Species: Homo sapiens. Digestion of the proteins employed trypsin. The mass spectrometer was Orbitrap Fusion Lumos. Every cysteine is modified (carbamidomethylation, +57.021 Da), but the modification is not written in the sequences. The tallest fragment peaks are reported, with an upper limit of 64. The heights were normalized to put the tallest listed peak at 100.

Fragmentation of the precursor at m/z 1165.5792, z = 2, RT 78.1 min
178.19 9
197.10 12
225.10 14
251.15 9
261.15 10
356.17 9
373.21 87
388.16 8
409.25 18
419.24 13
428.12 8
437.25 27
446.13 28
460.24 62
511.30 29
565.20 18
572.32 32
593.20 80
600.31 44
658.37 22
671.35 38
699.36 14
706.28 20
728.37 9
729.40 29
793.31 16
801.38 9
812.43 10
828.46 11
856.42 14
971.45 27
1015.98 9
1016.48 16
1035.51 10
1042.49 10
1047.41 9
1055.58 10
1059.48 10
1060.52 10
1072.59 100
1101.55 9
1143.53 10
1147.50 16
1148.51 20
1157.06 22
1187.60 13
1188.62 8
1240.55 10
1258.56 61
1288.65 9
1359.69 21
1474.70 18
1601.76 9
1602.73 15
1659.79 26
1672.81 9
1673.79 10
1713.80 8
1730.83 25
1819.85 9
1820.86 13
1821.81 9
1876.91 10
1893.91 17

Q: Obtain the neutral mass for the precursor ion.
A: M = (m/z − 1.00728) × 2 = 2329.144 Da.

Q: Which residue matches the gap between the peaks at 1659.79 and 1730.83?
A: Observed difference: 71.04. Matching residue: alanine (A). Residue mass: 71.04.

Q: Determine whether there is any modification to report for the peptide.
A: No, none.

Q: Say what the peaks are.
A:
- y(2) +NK, 261.15
- y(4) +HI, 511.30
- y(5) +F, 658.37
- y(6) +A, 729.40
- y(7) +V, 828.46
- y(9) +PF, 1072.59
- y(10) +D, 1187.60
- y(11) +T, 1288.65
- y(12) +A, 1359.69
- y(13) +D, 1474.70
- y(15) +GQ, 1659.79
- y(16) +A, 1730.83
- y(17) +Y, 1893.91
- y(18)(2+) +H, 1015.98
- y(19)(2+) +S, 1059.48
- b(4), 437.25
- b(5) +Y, 600.31
- b(6) +A, 671.35
- b(7) +G, 728.37
- b(8) +Q, 856.42
- b(9) +D, 971.45
- b(10) +A, 1042.49
- b(11) +T, 1143.53
- b(12) +D, 1258.56
- b(15) +PFV, 1601.76
- b(15)(2+), 801.38
- b(17) +AF, 1819.85
- b(19)(2+) +HI, 1035.51
- y(9)-NH3, 1055.58
- y(16)-NH3, 1713.80
- b(4)-H2O, 419.24
- b(12)-H2O, 1240.55
- a(4), 409.25
- a(5), 572.32
- parent-NH3(2+), 1157.06
- int. SH-CO, 197.10
- int. SH, 225.10
- int. HI, 251.15
- int. AFH, 356.17
- int. SHY, 388.16
- int. PFVAFH, 699.36
- y(18)(2+) M+1, 1016.48
- b(17) M+1, 1820.86

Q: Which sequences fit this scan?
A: VISHYAGQDATDPFVAFHINK - 0.99

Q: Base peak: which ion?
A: That's y(9) at m/z 1072.59, in other words the last 9 residues (PFVAFHINK), charge 1+.